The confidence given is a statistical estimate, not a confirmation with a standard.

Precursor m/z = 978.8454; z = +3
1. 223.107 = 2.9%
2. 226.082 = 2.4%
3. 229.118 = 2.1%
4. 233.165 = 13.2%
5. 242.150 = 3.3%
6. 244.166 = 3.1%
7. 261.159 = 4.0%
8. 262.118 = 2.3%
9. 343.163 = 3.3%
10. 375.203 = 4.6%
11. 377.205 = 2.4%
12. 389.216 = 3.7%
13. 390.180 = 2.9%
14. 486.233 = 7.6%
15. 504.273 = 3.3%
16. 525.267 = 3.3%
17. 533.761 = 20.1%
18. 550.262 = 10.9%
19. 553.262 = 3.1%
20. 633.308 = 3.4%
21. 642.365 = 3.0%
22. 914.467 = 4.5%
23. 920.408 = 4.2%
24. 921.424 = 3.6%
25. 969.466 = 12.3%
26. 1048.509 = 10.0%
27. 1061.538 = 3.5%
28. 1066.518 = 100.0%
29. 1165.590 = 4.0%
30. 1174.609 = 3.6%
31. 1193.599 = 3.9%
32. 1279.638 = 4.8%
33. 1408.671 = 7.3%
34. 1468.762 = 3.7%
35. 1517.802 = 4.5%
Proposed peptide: FLQNFLLYGIAFVENVPPTQEHTEK
Posterior probability: 0.90
Also possible: -
Elemental formula: C138H204N32O39 | Theoretical neutral mass: 2933.4963 Da | Error: +6.1 ppm | Share of listed intensity explained: 78% | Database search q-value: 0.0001 | Order not fixed by the main ion series: F1-L2, N4-V13, P18-H22, T23-K25
Interpreted peaks: 229.12 internal VE | 233.17 a2+ | 242.15 internal LQ | 261.16 b2+ | 262.12 internal NF | 343.16 internal VEN | 375.20 internal NFL | 377.21 y3+ | 389.22 b3+ | 390.18 internal QNF | 486.23 b4-NH3+ | 533.76 y9++ | 553.26 internal PPTQE | 633.31 b5-NH3+ | 969.47 y8+ | 1048.51 y9-H2O+ | 1066.52 y9+ | 1165.59 y10+ | 1279.64 y11+ | 1408.67 y12+

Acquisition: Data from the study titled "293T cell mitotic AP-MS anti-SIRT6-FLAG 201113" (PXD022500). Sample source (organism): Homo sapiens. Sample conditions: strain: HEK293T; material: cells; treatment: paclitaxel (mitotic arrest); time: mitosis; medium: DMEM with 10% fetal bovine serum; extract: anti-FLAG immunoprecipitation, in-gel digest. Proteins were subjected to digestion with trypsin. Instrument: Q Exactive HF (fragmentation by HCD).